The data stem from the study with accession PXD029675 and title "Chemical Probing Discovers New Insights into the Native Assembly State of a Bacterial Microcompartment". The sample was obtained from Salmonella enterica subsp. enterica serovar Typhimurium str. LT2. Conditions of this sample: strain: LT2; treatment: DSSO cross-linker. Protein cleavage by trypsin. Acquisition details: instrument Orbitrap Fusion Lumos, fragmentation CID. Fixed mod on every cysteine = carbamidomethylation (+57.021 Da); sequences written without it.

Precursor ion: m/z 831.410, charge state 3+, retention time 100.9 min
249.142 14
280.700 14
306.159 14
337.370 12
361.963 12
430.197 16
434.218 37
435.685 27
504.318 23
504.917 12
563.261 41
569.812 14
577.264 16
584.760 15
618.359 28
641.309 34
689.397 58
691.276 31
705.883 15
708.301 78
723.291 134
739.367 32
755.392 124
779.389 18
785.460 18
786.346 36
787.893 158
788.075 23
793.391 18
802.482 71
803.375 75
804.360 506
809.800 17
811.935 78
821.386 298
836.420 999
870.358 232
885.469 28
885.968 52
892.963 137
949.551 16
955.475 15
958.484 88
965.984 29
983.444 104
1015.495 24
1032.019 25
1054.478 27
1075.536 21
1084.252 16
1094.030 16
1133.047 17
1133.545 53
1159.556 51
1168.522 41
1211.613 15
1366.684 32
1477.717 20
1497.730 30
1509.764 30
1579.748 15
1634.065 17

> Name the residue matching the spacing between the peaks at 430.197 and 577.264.
Between the peaks lies a gap of 147.067, matching phenylalanine (F), for which the residue mass is 147.068.

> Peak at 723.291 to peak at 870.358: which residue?
Gap 147.067: phenylalanine (F), residue mass 147.068.

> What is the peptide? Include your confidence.
NLDSFMLPPPVLNALFCEQMR
Confidence: almost certain, 99%
Not ruled out: none found

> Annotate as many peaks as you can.
306.159 is y2; 430.197 is b4; 434.218 is y3; 435.685 is y6++; 504.318 is int(PPPVL); 563.261 is y4; 577.264 is b5; 584.760 is y9++; 618.359 is int(PPPVLN); 641.309 is y10++; 691.276 is b6-NH3; 708.301 is b6; 723.291 is y5; 739.367 is y12++; 787.893 is y13++; 793.391 is a7; 803.375 is b7-H2O; 804.360 is b7-NH3; 821.386 is b7; 836.420 is y14++; 870.358 is y6; 892.963 is y15++; 958.484 is y16++; 983.444 is y7; 1015.495 is b9; 1032.019 is y17++; 1054.478 is y8; 1075.536 is y18++; 1133.047 is y19++; 1168.522 is y9; 1211.613 is b11; 1477.717 is y12; 1509.764 is b14

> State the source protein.
Cobyrinate a,c-diamide synthase (cbiA, P29946, Salmonella typhimurium), residues 62 to 82; number of other genes with the same peptide: 3.

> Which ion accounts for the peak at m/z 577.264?
At m/z 577.264 the ion is b5, which denotes the first 5 residues (NLDSF), charge 1+.